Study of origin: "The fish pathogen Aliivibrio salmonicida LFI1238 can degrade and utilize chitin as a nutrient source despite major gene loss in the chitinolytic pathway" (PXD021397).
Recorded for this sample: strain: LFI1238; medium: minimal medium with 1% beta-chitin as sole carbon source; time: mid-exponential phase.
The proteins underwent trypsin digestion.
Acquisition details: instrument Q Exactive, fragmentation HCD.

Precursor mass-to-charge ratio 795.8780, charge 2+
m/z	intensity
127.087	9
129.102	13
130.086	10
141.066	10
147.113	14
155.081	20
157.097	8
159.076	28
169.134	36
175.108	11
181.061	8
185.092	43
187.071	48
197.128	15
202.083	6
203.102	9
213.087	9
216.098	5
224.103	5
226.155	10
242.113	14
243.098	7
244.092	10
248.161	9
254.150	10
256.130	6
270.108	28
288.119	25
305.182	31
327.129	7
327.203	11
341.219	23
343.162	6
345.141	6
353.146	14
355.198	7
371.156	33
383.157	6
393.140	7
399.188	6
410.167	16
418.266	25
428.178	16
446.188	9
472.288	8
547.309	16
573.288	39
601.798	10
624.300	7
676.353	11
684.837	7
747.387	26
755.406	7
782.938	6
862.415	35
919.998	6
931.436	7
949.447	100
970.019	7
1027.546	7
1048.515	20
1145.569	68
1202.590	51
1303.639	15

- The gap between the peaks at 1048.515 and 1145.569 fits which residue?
  The observed gap, 97.054, agrees with the residue mass of proline (P), 97.053.

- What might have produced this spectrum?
  - GETTGPVSDAEELGTK: 99%

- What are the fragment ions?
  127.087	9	int(GP-CO)
129.102	13	y(1)-H2O
130.086	10	y(1)-NH3
141.066	10	?
147.113	14	y(1)
155.081	20	int(GP)
157.097	8	?
159.076	28	a(2)
169.134	36	int(PV-CO)
175.108	11	int(TT-CO)
181.061	8	?
185.092	43	int(TT-H2O)
187.071	48	b(2)
197.128	15	int(PV)
202.083	6	?
203.102	9	int(TT)
213.087	9	?
216.098	5	?
224.103	5	?
226.155	10	?
242.113	14	?
243.098	7	?
244.092	10	?
248.161	9	y(2)
254.150	10	int(GPV)
256.130	6	int(TGP)
270.108	28	b(3)-H2O
288.119	25	b(3)
305.182	31	y(3)
327.129	7	?
327.203	11	?
341.219	23	?
343.162	6	?
345.141	6	?
353.146	14	?
355.198	7	int(TGPV)
371.156	33	b(4)-H2O
383.157	6	?
393.140	7	?
399.188	6	int(PVSD)
410.167	16	?
418.266	25	y(4)
428.178	16	b(5)-H2O
446.188	9	b(5)
472.288	8	?
547.309	16	y(5)
573.288	39	y(11)++
601.798	10	y(12)++
624.300	7	b(7)-H2O
676.353	11	y(6)
684.837	7	?
747.387	26	y(7)
755.406	7	?
782.938	6	?
862.415	35	y(8)
919.998	6	?
931.436	7	y(9)-H2O
949.447	100	y(9)
970.019	7	?
1027.546	7	?
1048.515	20	y(10)
1145.569	68	y(11)
1202.590	51	y(12)
1303.639	15	y(13)